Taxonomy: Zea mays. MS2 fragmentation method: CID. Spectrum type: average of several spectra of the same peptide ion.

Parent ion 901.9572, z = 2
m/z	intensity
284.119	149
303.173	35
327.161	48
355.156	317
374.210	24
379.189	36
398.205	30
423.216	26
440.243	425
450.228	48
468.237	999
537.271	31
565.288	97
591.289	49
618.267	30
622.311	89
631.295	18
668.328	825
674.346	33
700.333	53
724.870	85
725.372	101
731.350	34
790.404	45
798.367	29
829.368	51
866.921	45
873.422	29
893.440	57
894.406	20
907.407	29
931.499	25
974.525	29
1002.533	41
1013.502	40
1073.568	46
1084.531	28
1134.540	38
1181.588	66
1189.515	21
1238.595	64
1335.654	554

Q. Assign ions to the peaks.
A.
mz,ion
468.237,b5
668.328,y12^2
1335.654,y12
440.243,a5
355.156,b4
284.119,b3
725.372,y13^2+i
565.288,b6
622.311,b7
724.870,y13^2
1181.588,y10
1238.595,y11
893.440,precursor-NH3^2
700.333,y5
829.368,y6
591.289,y10^2
450.228,b5-H2O
327.161,a4
790.404,b9
1013.502,y8
303.173,y2
537.271,y4
974.525,b11
1084.531,y9
374.210,y3

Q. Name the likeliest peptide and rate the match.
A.
1. APDALPGPALAEYYAQR: 99%

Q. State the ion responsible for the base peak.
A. What appears at m/z 468.237 is b5, namely the first 5 residues (APDAL), charge 1+.

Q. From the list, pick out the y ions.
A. y2, y3, y4, y5, y6, y8, y9, y10, y11, y12 and y13.

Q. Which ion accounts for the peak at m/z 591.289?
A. The m/z 591.289 peak is y10^2, meaning the last 10 residues (PALAEYYAQR), charge 2+.

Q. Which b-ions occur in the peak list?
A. b3, b4, b5, b6, b7, b9 and b11.